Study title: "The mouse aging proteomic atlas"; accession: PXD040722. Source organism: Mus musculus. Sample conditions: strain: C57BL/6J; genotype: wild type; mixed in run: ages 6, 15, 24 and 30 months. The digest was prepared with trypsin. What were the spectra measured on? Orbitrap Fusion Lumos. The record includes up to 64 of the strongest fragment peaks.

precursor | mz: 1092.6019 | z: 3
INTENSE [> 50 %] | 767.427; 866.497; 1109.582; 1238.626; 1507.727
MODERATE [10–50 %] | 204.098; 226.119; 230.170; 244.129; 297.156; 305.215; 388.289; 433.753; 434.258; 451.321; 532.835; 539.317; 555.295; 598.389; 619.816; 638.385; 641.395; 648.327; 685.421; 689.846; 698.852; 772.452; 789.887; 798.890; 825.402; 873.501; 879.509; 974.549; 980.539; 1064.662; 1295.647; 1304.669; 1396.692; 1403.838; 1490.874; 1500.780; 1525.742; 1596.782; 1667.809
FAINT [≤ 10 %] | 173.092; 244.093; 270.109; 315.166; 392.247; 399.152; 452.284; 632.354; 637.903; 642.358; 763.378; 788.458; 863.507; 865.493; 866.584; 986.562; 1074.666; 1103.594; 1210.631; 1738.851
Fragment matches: y(1) = 451.321 | y(2) = 598.389 | y(3) = 685.421 | y(4) = 772.452 | y(5) = 873.501 | y(6) = 974.549 | y(7) = 1103.594 | y(9) = 1304.669 | y(11) = 1500.780 | b(1) = 434.258 | b(3) = 632.354 | b(4) = 1064.662 | b(4)(2+) = 532.835 | b(6)(2+) = 637.903 | b(7) = 1403.838 | b(8) = 1490.874 | b(13)(2+) = 986.562 | b(11)-H2O(2+) = 879.509 | cleaved tag = 305.215
Best candidate: [TMTpro]-EPTK[TMTpro]PLESPTSPVSNETTSSFK[TMTpro] 99%
Mods: a TMTpro tag on the N-terminus, a TMTpro tag on K4 and a TMTpro tag on K22
Molecular formula: C126[13C]21H238N28[15N]6O48
Explained intensity: 23%
Bonds covered: 15 of 21
Protein's organism: Mus musculus